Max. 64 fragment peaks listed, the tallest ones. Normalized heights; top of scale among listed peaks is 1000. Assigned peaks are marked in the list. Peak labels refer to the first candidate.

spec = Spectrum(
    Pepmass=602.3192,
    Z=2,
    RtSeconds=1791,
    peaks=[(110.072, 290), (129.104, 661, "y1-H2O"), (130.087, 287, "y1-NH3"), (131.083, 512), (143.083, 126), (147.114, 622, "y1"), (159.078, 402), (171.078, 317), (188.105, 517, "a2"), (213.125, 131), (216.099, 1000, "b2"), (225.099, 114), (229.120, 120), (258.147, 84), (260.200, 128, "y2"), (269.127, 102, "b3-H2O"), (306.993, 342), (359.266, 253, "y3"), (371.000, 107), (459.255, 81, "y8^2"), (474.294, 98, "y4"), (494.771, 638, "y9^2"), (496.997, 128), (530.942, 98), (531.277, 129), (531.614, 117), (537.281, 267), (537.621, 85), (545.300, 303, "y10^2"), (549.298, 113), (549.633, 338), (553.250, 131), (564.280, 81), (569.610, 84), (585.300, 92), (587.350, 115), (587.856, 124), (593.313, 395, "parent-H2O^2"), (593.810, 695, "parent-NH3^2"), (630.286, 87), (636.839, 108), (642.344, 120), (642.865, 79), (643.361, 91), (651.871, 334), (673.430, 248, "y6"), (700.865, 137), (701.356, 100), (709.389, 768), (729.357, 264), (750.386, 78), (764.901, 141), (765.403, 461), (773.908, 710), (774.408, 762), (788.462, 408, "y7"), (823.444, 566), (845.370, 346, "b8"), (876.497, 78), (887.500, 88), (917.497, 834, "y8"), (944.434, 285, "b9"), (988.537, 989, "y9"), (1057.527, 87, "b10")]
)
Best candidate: NTAEDAKDVIK (prob. 0.99)
Modified residues: none
Elemental formula: C50H86N14O20
Theoretical neutral mass: 1202.6143 Da
Share of listed intensity explained: 49%
Organism: Homo sapiens
Observed mass: 1202.624 Da
Order not fixed by the main ion series: A6-K7

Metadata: Source organism: Homo sapiens. The method of fragmentation was HCD.